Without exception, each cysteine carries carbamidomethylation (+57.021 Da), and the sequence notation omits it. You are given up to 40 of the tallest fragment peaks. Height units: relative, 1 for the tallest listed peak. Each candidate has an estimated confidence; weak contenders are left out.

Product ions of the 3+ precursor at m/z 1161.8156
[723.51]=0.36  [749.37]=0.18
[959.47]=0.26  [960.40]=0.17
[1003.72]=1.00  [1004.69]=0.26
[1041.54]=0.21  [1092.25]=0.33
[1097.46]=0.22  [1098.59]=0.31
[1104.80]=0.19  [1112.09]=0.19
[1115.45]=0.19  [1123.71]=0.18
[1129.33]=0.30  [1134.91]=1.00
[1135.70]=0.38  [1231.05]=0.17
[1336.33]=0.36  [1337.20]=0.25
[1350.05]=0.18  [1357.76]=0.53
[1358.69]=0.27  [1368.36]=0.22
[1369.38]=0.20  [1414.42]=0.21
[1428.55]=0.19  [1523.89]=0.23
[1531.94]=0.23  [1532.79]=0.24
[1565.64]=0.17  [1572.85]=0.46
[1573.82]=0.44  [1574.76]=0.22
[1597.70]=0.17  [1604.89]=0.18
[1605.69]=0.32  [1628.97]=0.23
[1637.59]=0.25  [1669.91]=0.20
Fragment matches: 1003.72 y(17)(2+), 723.51 y(12)(2+), 1092.25 b(19)(2+), 1098.59 y(9)-NH3, 959.47 y(8), 1531.94 y(26)(2+), 1368.36 b(23)(2+), 1115.45 y(9), 1604.89 b(27)(2+), 749.37 y(6), 960.40 y(8)+i
Peptide call: CNM(+15.99)GYEYSERGDAVCTESGWRPLPSCEEK (prob. 0.90)
PTMs: oxidation on M3
Formula: C143H215N41O53S4
Theoretical neutral mass: 3482.4272 Da
Error: -0.6 ppm
Matched intensity: 29%
Bonds covered: 8 of 28
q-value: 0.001
Protein: Complement factor H (CFH, P08603)
Location: 237-265
Organism: Homo sapiens
Precursor neutral mass: 3482.425 Da
Order not fixed by the main ion series: C1-M3, G4-D12, A13-E17, S18-G19, P22-L23, P24-E27, E28-K29

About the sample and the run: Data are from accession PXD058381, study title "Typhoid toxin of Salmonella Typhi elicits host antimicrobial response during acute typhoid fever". The analysed material came from Homo sapiens. Experimental condition: material: blood plasma, immunodepleted of 14 abundant proteins. The digestion used trypsin. The fragmentation method was CID, and the measurements were made on LTQ Orbitrap Elite. Expect fragment mass errors of up to 0.5 m/z.